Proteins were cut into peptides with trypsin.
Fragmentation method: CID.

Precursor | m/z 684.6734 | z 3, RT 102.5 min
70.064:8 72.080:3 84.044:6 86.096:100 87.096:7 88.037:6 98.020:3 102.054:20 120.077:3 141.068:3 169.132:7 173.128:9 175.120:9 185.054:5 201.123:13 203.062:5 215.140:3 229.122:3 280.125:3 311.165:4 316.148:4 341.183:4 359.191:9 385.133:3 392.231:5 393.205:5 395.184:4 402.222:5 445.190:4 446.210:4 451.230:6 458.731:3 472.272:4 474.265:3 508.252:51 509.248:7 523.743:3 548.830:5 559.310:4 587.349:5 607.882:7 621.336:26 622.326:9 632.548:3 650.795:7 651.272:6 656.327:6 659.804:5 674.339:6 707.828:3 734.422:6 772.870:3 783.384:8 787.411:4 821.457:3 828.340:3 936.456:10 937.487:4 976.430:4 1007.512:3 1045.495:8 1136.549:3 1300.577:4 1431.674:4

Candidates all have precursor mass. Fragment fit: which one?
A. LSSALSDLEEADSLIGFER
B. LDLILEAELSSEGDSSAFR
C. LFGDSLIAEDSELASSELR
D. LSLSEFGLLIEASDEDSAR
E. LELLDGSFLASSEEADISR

Answer: A

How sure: firm
Assigned peaks: [(175.12, "y1"), (451.23, "y3"), (508.25, "y4"), (621.34, "y5"), (311.17, "y5^2+"), (734.42, "y6"), (821.46, "y7"), (1007.51, "y9"), (1136.55, "y10"), (201.12, "b2"), (359.19, "b4"), (472.27, "b5"), (559.31, "b6"), (674.34, "b7"), (787.41, "b8"), (1045.50, "b10"), (1431.67, "b14"), (402.22, "y7-H2O^2+"), (341.18, "b4-H2O"), (656.33, "b7-H2O"), (1300.58, "b13-H2O"), (173.13, "a2"), (316.15, "LSD internal"), (445.19, "SDLE internal"), (84.04, "E-H2O immonium"), (86.10, "L/I immonium"), (102.05, "E immonium")]